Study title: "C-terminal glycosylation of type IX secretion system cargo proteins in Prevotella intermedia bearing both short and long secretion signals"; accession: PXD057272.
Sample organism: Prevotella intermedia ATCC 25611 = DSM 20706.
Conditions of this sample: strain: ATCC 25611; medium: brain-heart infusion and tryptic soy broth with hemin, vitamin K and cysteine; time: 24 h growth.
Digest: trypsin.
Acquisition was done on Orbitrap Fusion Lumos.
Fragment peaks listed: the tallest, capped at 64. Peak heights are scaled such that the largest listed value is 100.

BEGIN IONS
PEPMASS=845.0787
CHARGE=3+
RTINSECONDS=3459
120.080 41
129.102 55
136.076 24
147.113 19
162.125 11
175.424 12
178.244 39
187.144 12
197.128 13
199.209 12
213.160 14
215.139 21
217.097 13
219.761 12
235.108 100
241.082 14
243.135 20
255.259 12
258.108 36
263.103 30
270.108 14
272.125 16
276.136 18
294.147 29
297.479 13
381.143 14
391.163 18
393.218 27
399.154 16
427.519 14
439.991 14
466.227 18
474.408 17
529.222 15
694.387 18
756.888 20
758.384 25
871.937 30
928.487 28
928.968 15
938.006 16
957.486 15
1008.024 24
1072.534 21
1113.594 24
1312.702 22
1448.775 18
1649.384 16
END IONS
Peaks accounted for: 147.113 y1 +K; 294.147 y2 +M[Oxidation]; 393.218 y3 +V; 758.384 y6 +DHI; 1113.594 y9 +ELI; 1312.702 y11 +AQ; 756.888 y13(2+) +AE; 871.937 y15(2+) +TE; 928.487 y16(2+) +L; 263.103 b2 +DF; 391.163 b3 +Q; 129.102 y1-18; 276.136 y2-18; 694.387 y6-64; 1448.775 y13-64; 235.108 a2; 272.125 int AEA; 120.080 immonium F
Rank 1: DFQEGTLTEAEAQELIDHIVM[Oxidation]K (0.99)
Monoisotopic mass: 2532.2054 Da; Intensity explained: 52%; Cleavages seen: 11 of 21; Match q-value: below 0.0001; Precursor neutral mass: 2532.214 Da